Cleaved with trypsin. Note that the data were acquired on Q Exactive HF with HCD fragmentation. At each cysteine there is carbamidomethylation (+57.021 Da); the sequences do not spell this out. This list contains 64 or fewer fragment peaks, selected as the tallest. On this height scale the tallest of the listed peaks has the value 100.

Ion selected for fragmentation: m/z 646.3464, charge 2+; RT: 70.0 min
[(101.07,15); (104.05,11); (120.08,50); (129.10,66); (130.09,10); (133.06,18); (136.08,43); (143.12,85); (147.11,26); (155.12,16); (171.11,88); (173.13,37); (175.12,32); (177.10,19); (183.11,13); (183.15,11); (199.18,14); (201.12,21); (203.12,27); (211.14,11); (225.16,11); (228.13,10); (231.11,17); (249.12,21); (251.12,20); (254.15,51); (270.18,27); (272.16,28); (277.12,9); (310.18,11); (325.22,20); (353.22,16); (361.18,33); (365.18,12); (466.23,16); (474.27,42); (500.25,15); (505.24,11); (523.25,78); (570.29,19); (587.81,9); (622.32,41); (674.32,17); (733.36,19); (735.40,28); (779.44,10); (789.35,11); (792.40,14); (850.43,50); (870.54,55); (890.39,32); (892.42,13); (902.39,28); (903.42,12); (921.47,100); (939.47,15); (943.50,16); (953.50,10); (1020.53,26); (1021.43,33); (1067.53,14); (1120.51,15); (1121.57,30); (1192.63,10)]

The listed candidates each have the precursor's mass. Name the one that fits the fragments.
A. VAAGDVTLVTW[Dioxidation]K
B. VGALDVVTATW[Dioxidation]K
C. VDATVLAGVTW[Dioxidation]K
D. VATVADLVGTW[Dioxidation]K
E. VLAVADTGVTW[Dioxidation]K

Answer: D (VATVADLVGTW[Dioxidation]K). The b and y ion matches total 7 for A, 5 for B, 5 for C, 12 for D and 5 for E.

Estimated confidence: probable, 90%
Labelled peaks: y1 = 147.11, y2 = 365.18, y3 = 466.23, y4 = 523.25, y5 = 622.32, y6 = 735.40, y7 = 850.43, y8 = 921.47, y9 = 1020.53, y11 = 1192.63, b2 = 171.11, b3 = 272.16, y1-H2O = 129.10, y1-NH3 = 130.09, y4-H2O = 505.24, y11-H2O²⁺ = 587.81, b3-H2O = 254.15, b4-H2O = 353.22, a2 = 143.12, int. TV-CO = 173.13, int. TV-H2O = 183.11, int. TV = 201.12, int. LVG = 270.18